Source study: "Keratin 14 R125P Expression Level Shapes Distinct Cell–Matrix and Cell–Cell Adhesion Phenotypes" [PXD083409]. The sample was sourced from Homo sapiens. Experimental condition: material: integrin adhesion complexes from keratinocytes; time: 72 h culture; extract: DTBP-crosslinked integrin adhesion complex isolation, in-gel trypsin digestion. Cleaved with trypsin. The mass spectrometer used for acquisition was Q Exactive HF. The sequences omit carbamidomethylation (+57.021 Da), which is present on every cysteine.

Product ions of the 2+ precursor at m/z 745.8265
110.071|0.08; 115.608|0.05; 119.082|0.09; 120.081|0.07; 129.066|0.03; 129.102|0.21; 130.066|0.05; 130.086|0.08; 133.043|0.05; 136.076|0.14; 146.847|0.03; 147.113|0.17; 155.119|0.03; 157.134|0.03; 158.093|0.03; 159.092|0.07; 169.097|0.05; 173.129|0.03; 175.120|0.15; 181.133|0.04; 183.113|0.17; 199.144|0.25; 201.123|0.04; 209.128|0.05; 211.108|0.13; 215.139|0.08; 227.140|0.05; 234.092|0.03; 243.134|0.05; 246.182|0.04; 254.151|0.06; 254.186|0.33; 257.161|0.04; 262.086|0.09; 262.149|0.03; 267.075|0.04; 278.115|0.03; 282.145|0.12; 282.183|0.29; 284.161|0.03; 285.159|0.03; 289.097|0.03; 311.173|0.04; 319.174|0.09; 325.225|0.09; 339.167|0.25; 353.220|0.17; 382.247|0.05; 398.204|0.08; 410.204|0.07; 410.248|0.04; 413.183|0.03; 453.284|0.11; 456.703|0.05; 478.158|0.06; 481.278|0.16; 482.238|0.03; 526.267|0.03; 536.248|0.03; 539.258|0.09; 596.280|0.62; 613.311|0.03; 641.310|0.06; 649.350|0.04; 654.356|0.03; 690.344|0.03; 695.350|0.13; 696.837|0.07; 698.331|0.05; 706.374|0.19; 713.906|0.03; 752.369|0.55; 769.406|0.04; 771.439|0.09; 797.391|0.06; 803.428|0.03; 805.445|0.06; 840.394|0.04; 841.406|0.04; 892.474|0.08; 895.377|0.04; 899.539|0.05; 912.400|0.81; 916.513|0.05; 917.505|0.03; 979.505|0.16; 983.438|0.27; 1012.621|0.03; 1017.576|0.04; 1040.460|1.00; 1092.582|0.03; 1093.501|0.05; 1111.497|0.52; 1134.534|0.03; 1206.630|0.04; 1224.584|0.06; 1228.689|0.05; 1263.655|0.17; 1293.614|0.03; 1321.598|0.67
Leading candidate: VS(ph)LAGACGVGGYGSR
Estimated confidence: 0.98
Also possible: none close
Mods: phosphorylation on S2
Formula: C58H96N19O23PS
Calculated mass: 1489.6385 Da
Bonds covered: 13 of 14
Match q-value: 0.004
Organism: Homo sapiens
Order taken from the database: V1-S2
Fragment ions: 129.07 = internal AG, 133.04 = imm C(cam), 136.08 = imm Y, 158.09 = y1-17, 169.10 = b2-98, 175.12 = y1, 262.15 = y2, 267.08 = b2, 278.12 = internal GGY, 282.18 = b3-98, 289.10 = internal GAC, 319.17 = y3, 353.22 = b4-98, 456.70 = y9(2+), 481.28 = b6-98, 482.24 = y4, 539.26 = y5, 596.28 = y6, 641.31 = b7-98, 695.35 = y7, 696.84 = precursor-98(2+), 698.33 = b8-98, 752.37 = y8, 895.38 = b9, 912.40 = y9, 983.44 = y10, 1040.46 = y11, 1111.50 = y12, 1224.58 = y13, 1293.61 = y14-98